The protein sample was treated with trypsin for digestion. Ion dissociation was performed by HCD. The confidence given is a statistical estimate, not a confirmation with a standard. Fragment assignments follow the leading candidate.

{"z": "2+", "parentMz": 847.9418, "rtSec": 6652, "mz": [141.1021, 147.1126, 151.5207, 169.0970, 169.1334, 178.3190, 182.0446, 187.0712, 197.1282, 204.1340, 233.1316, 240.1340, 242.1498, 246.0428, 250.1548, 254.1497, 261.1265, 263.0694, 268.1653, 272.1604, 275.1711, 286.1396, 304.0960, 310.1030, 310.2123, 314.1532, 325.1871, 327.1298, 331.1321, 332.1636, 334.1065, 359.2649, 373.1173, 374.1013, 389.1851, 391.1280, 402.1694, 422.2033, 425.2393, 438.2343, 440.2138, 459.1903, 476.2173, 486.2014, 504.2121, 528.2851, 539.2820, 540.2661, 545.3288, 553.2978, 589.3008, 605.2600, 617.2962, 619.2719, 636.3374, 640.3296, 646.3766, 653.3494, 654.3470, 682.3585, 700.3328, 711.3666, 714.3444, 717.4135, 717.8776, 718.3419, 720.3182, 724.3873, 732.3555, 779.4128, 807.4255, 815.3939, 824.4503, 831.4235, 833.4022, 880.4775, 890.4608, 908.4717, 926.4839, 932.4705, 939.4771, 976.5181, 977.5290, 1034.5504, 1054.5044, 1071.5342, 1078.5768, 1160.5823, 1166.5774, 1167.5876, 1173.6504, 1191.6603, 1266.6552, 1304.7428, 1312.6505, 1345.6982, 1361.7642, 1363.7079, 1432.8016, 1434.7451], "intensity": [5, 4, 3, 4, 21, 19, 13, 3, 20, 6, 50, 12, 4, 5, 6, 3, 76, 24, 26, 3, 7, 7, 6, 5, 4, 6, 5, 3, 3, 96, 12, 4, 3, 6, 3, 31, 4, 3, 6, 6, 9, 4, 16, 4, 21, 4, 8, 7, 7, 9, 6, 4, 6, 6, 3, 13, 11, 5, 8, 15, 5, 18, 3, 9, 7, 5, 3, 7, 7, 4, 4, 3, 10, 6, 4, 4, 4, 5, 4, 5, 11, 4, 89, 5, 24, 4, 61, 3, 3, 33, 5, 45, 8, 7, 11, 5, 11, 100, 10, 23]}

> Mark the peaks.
{"147.1126": "y_1", "359.2649": "y_3", "545.3288": "y_5", "646.3766": "y_6", "717.4135": "y_7", "880.4775": "y_8", "977.5290": "y_9", "1078.5768": "y_10", "1191.6603": "y_11", "1304.7428": "y_12", "1361.7642": "y_13", "1432.8016": "y_14", "263.0694": "b_2", "334.1065": "b_3", "391.1280": "b_4", "504.2121": "b_5", "617.2962": "b_6", "718.3419": "b_7", "815.3939": "b_8", "1173.6504": "y_11-H2O", "327.1298": "b_4-CH4SO", "373.1173": "b_4-H2O", "440.2138": "b_5-CH4SO", "486.2014": "b_5-H2O", "654.3470": "b_7-CH4SO", "700.3328": "b_7-H2O", "476.2173": "a_5", "589.3008": "a_6", "242.1498": "internal AGL", "389.1851": "internal M(+15.99)AGL", "619.2719": "internal PYATGE"}

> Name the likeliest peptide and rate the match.
DM(+15.99)AGLLTPYATGELVK (confidence 0.99)
Probable co-eluting peptide: EGVVPAEFLEQHTLQ [z=2] - b_2 187.0712, b_3 286.1396, b_6 553.2978, b_10 1071.5342, y_11 1312.6505